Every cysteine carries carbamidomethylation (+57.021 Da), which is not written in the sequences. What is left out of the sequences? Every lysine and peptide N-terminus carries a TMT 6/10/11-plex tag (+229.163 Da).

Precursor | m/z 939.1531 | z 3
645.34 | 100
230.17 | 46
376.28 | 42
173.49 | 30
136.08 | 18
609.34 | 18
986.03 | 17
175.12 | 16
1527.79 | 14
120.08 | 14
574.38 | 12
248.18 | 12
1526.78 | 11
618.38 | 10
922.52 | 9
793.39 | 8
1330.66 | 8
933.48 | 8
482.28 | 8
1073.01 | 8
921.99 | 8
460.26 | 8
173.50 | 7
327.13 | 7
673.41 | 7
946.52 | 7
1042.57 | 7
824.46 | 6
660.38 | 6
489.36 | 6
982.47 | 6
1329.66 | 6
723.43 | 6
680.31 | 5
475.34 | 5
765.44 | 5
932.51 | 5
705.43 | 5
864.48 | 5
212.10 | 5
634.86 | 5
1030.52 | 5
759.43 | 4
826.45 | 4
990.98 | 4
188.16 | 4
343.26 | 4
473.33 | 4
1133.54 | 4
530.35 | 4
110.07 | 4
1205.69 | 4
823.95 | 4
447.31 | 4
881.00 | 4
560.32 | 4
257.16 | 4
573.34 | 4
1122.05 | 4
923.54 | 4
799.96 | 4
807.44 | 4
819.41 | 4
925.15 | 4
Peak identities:
- 120.08: immonium F
- 136.08: immonium Y
- 175.12: y1
- 230.17: tag ion
- 257.16: y2-NH3
- 327.13: int. PND
- 460.26: b2
- 482.28: b6++
- 573.34: b3
- 645.34: b9++
- 660.38: b4
- 807.44: b5
- 933.48: parent-NH3+++
- 946.52: b6-NH3
- 982.47: b15-NH3++
- 990.98: b15++
- 1122.05: b17++
- 1526.78: y13
- 1527.79: y13 M+1
Assignment: TEISFRPNDPQSYESYVVSIVR, 90%
PTMs: only the fixed ones; Monoisotopic mass: 2814.4391 Da; Mass error: -0.6 ppm; Explained intensity: 46%; Backbone bonds with an ion: 9 of 21; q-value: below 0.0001; Measured neutral mass: 2814.437 Da; Order not shown by the fragments: T1-E2, P7-D9, P10-S15, Y16-V17, V18-V21

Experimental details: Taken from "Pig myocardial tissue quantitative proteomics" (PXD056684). The sample was taken from Sus scrofa domesticus. Sample conditions: strain: Large White; material: myocardial tissue. Digestion: trypsin. Mass spectrometer: Orbitrap Fusion. Fragmentation method: HCD.